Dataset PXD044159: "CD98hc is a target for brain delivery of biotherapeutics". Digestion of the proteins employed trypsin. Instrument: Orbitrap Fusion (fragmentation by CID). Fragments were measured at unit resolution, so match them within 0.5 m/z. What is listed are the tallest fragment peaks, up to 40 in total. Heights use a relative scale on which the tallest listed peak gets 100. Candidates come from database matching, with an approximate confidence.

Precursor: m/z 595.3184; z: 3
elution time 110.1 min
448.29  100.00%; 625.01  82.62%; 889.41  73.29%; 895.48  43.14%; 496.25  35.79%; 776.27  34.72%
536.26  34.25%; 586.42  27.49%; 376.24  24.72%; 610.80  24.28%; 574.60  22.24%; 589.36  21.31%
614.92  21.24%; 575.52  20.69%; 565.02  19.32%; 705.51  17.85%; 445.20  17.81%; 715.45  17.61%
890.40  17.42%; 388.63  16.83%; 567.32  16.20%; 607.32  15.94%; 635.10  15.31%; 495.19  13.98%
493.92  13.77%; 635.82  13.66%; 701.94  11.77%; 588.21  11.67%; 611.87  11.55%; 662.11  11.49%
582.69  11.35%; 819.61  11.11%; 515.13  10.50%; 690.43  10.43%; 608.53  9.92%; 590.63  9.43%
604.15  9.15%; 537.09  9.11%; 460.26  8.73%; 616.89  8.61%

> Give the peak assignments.
376.24: y1; 536.26: y2; 895.48: y5; 448.29: y5++; 776.27: b5; 388.63: b5++; 889.41: b6; 445.20: b6++; 493.92: b7++; 625.01: b9++; 589.36: precursor-H2O+++; 537.09: y2 13C; 890.40: b6 13C

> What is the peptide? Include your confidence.
[+229.1629]-DC[+57.0215]SIALPYVC[+57.0215]K[+229.1629]
Posterior probability: 0.99

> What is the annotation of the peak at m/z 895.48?
m/z 895.48 represents y5, namely the last 5 residues (PYVCK), charge 1+.

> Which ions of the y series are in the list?
y1, y2 and y5.

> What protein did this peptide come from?
C-type mannose receptor 2 (MRC2, Q9UBG0), residues 350 to 360.